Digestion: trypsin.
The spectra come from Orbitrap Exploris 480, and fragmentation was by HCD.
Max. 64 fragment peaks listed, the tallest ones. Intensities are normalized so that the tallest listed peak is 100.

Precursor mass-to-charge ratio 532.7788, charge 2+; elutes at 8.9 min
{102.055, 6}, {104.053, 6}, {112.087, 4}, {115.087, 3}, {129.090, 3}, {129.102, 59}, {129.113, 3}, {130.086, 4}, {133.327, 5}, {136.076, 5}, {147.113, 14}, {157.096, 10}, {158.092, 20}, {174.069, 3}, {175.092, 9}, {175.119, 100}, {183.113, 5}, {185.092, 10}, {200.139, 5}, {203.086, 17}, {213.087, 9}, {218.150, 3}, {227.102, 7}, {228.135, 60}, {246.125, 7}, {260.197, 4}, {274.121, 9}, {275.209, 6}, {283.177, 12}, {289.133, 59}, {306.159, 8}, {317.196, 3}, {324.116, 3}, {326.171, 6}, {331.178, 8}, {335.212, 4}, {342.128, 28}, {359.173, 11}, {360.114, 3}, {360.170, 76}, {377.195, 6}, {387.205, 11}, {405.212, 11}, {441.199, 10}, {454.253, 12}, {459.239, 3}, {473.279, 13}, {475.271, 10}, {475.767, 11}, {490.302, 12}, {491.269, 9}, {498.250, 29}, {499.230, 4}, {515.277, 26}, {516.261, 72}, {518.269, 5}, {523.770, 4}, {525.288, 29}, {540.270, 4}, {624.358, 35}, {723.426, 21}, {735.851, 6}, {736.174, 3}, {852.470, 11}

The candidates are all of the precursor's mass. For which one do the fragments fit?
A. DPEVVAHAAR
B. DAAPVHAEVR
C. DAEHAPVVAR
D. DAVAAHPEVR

It is A, DPEVVAHAAR. Matched b and y ions: 12 for A, 2 for B, 2 for C and 2 for D.

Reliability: firm, 99%
Interpreted peaks: 102.055 (immonium E), 112.087 (immonium R-NH3), 129.113 (immonium R), 158.092 (y1-NH3), 175.119 (y1), 185.092 (a2), 213.087 (b2), 317.196 (y3), 324.116 (b3-H2O), 326.171 (PEV internal), 342.128 (b3), 441.199 (b4), 454.253 (y4), 475.271 (y9^2), 523.770 (prec-H2O^2), 525.288 (y5), 540.270 (b5), 624.358 (y6), 723.426 (y7), 852.470 (y8)